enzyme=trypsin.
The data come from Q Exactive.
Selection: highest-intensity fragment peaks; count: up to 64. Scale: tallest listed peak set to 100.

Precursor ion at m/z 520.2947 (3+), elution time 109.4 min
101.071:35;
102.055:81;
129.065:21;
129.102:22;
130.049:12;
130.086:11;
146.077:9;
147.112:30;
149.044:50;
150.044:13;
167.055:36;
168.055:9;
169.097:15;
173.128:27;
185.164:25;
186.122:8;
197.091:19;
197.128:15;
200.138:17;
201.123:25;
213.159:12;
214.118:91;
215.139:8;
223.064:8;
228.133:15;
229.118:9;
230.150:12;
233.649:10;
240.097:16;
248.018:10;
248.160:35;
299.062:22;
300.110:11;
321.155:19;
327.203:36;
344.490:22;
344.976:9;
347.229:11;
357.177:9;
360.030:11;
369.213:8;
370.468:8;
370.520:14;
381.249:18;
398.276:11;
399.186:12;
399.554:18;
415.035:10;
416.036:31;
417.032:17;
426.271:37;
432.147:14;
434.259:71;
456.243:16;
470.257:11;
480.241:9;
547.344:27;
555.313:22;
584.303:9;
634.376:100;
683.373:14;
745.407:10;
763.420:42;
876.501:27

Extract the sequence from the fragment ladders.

Since the precursor at m/z 520.2947 has charge 3+, its neutral mass is 1557.862 Da.

From a start of water plus a proton (19.018), the y ions read from the C-terminal end:
y1 147.112: +128.094 = K
y2 248.160: +101.048 = T
y3 347.229: +99.069 = V
y4 434.259: +87.030 = S
y5 547.344: +113.085 = L/I
y6 634.376: +87.032 = S
y7 763.420: +129.044 = E
y8 876.501: +113.081 = L/I
Subtract the last y ion from the whole peptide (MH+): 682.37 = a gap (residues unknown)

b series from the N-terminal end, starting value H+ (1.007):
b2 214.118: +213.111 = a gap (could be G + R, or N + V, in either order)
b3 327.203: +113.085 = L/I
b4 426.271: +99.068 = V
b5 555.313: +129.042 = E
b6 683.373: +128.060 = Q

Combined: <213.111>LVEQLESLSVTK. These steps give only the mass of each gap. Each L may be isoleucine.

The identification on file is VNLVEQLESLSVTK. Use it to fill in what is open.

Gap 213.111 -> VN (213.111)
The peptide's calculated mass is 1557.861 Da.

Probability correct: 0.99
Peaks accounted for:
- 147.112: y1
- 248.160: y2
- 347.229: y3
- 434.259: y4
- 547.344: y5
- 634.376: y6
- 763.420: y7
- 876.501: y8
- 214.118: b2
- 327.203: b3
- 426.271: b4
- 555.313: b5
- 683.373: b6
- 129.102: y1-H2O
- 130.086: y1-NH3
- 230.150: y2-H2O
- 745.407: y7-H2O
- 197.091: b2-NH3
- 186.122: a2
- 398.276: a4
- 173.128: internal-SL-CO
- 185.164: internal-LV-CO
- 200.138: internal-NL-CO
- 201.123: internal-SL
- 213.159: internal-LV
- 228.133: internal-NL
- 229.118: internal-VE
- 357.177: internal-VEQ
- 456.243: internal-NLVE
- 470.257: internal-LVEQ
- 101.071: immonium Q
- 102.055: immonium E